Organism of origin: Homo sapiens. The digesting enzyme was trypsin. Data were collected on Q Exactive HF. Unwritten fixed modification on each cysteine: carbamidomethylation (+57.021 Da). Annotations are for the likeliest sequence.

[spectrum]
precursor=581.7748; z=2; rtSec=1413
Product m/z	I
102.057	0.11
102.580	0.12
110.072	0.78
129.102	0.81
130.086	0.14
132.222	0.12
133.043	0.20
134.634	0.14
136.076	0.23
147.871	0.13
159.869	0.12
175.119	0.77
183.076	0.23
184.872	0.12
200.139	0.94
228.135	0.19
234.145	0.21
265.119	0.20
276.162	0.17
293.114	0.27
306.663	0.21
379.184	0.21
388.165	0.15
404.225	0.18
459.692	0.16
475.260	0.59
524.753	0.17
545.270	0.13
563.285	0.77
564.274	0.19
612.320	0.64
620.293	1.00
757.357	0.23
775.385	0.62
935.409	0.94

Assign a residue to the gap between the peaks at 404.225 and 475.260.
Difference 71.035, in line with alanine (A) (residue mass 71.037).

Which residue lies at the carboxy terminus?
R, arginine.

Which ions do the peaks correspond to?
- y(7), 935.409
- a(2), 200.139
- imm H, 110.072
- y(1), 175.119
- y(5), 612.320
- y(6), 775.385
- y(4), 475.260
- imm Y, 136.076
- y(5)(2+), 306.663
- imm C(cam), 133.043
- b(2), 228.135
- y(3), 404.225
- y(8)(2+), 524.753
- y(7)-NH3(2+), 459.692
- b(3), 388.165

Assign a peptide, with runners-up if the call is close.
NLCYHAQTR - 99%

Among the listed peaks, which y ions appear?
y1, y3, y4, y5, y6, y7 and y8.

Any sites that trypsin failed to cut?
No, none.

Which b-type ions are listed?
b2 and b3.

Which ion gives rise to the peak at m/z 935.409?
The m/z 935.409 peak is y(7), meaning the last 7 residues (CYHAQTR), charge 1+.